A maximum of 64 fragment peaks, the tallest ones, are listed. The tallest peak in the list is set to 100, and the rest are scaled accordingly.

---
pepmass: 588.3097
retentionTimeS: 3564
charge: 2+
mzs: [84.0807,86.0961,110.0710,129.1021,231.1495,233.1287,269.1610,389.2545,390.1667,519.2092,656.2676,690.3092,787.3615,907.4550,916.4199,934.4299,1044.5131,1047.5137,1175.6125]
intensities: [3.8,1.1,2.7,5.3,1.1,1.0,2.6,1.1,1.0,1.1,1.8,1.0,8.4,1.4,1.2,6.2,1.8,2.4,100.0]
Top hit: KLFPYEEHL
Probability correct: 99%
PTMs: none | Molecular formula: C57H82N12O15 | Precursor mass error: +2.2 ppm | Intensity explained: 95% | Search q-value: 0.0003 | Protein: Protein-lysine N-methyltransferase EEF2KMT (EEF2KMT, Q96G04) | Organism: Homo sapiens | Neutral mass: 1174.605 Da
Peaks accounted for:
  84.08 immonium K-NH3
  86.10 immonium L/I
  110.07 immonium H
  269.16 y2
  389.25 b3
  390.17 internal-PYE
  519.21 internal-PYEE
  656.27 internal-PYEEH
  690.31 y5
  787.36 y6
  907.46 b7
  916.42 y7-H2O
  934.43 y7
  1044.51 b8
  1047.51 y8
  1175.61 precursor

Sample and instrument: The sample comes from Homo sapiens. Sample details: run type: fraction series; strain: SK-N-MC expressing HLA-A*02:01; material: cells; health: Ewing sarcoma; treatment: untreated; extract: HLA class I peptides (bb7.2 immunoprecipitation); fraction: 3. The samples were not digested with a protease. Run on Orbitrap Fusion.